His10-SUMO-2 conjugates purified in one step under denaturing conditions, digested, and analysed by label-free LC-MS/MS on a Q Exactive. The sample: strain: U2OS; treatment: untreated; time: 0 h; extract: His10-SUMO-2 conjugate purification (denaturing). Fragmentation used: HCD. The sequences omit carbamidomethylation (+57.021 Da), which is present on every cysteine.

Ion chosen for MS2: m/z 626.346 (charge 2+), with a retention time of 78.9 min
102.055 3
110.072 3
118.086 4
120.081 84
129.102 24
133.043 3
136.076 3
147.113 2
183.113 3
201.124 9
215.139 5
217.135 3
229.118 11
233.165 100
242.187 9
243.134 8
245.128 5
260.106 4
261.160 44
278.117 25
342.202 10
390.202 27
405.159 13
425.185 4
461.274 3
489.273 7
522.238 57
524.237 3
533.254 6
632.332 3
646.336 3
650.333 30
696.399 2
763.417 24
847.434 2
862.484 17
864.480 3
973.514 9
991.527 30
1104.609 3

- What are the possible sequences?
  FLEVIKPFCV
Certainty: very strong

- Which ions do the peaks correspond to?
  imm. E at 102.055, y1 at 118.086, imm. F at 120.081, imm. C(cam) at 133.043, EV-28 internal at 201.124, LE-28 internal at 215.139, PF-28 internal at 217.135, EV internal at 229.118, a2 at 233.165, IK internal at 242.187, LE internal at 243.134, PF internal at 245.128, y2-18 at 260.106, b2 at 261.160, y2 at 278.117, LEV internal at 342.202, b3 at 390.202, PFC internal at 405.159, y3 at 425.185, a4 at 461.274, b4 at 489.273, y4 at 522.238, KPFC internal at 533.254, y5 at 650.333, y6 at 763.417, y7 at 862.484, y8-18 at 973.514, y8 at 991.527, y9 at 1104.609

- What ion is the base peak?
  The signal at m/z 233.165 corresponds to a2, namely the first 2 residues (FL), charge 1+, minus CO.